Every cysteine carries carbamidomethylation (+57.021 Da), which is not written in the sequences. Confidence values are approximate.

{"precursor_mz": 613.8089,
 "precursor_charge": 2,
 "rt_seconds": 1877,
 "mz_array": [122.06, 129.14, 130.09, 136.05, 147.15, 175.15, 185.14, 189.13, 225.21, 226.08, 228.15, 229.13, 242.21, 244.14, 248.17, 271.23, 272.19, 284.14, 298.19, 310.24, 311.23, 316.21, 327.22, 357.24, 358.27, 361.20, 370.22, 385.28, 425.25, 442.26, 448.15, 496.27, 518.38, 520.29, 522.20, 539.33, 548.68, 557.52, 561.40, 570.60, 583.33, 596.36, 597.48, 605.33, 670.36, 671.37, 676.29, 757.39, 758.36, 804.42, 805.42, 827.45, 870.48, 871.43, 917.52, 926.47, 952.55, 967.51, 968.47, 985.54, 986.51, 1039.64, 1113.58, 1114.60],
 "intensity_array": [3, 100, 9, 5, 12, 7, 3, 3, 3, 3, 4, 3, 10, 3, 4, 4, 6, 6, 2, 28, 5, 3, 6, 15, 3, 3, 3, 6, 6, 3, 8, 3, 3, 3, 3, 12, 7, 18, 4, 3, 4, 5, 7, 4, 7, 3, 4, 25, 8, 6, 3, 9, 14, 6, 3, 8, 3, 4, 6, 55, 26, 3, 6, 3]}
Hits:
1) IKDISMNDYK (firm)
PTMs: none
Monoisotopic mass: 1225.6013 Da
Precursor mass error: +1.6 ppm
Bond coverage: 8 of 9
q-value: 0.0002
Source protein: thioredoxin-dependent peroxiredoxin (Tb08.26N11.460, D6XKT6)
Protein positions: 55-64
Taxon: Trypanosoma brucei
What each peak is:
* 129.14 = y1-H2O
* 985.54 = y8
* 310.24 = y2
* 986.51 = y8 iso1
* 757.39 = y6
* 557.52 = y9^2 or b5
* 357.24 = b3
* 870.48 = y7
* 147.15 = y1
* 539.33 = y4
* 242.21 = b2
* 758.36 = y6 iso1
* 1113.58 = y9
* 871.43 = y7 iso1
* 968.47 = y8-NH3
* 425.25 = y3
* 136.05 = immonium Y
* 967.51 = y8-H2O
* 917.52 = b8
* 1114.60 = y9 iso1
* 225.21 = b2-NH3
* 358.27 = b3 iso1
* 522.20 = y4-NH3

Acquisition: In terms of species, the sample is from Trypanosoma brucei. Sample conditions: strain: procyclic form 29-13; material: mitochondrial extract; extract: streptavidin pulldown of biotinylated proteins; genotype: RESC6-TurboID, RESC14 RNAi. Digested with trypsin. MS2 spectra: HCD, acquired on Orbitrap Fusion Lumos. Expect fragment mass errors of up to 0.5 m/z.